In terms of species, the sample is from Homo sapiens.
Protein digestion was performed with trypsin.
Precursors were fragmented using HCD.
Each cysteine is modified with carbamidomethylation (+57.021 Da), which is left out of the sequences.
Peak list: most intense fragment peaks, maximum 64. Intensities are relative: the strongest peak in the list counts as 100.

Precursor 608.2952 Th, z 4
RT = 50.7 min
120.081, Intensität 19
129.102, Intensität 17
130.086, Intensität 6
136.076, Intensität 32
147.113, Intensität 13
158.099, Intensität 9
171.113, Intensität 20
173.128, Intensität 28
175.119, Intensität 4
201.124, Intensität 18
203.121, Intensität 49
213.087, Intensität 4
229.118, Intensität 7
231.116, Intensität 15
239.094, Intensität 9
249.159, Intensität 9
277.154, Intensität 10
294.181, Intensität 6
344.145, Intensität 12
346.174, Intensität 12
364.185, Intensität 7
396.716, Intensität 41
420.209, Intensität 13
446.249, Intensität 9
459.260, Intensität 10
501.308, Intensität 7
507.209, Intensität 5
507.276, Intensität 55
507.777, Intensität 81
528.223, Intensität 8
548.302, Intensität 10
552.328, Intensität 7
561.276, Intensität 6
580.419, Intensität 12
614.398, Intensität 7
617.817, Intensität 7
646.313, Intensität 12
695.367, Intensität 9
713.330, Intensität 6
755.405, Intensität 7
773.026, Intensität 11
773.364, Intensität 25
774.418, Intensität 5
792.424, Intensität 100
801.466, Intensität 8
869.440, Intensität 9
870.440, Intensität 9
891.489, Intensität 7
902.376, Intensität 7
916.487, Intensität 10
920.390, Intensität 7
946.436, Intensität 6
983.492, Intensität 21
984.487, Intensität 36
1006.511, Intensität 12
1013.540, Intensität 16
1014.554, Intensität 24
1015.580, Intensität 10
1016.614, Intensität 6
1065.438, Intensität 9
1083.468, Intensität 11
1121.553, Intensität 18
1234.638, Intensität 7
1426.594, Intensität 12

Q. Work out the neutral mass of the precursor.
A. Subtract 1.00728 from the m/z and multiply the result by 4: 2429.152 Da.

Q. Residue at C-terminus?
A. Lysine, i.e. K.

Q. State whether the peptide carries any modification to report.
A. No modifications to list.

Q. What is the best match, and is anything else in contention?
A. LGADFHGTFSYLDDVPFKTGDK - almost certain, 99%

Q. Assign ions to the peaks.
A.
147.11,y1
420.21,y4
548.30,y5
695.37,y6
792.42,y7
396.72,y7++
891.49,y8
446.25,y8++
1006.51,y9
1121.55,y10
561.28,y10++
1234.64,y11
617.82,y11++
773.03,y21+++
171.11,b2
946.44,b9
129.10,y1-H2O
130.09,y1-NH3
774.42,y7-H2O
646.31,b12-H2O++
344.15,int LDD
346.17,int SYL-H2O
364.19,int SYL
507.21,int YLDD
120.08,immonium F
136.08,immonium Y
773.36,y21+++ M+1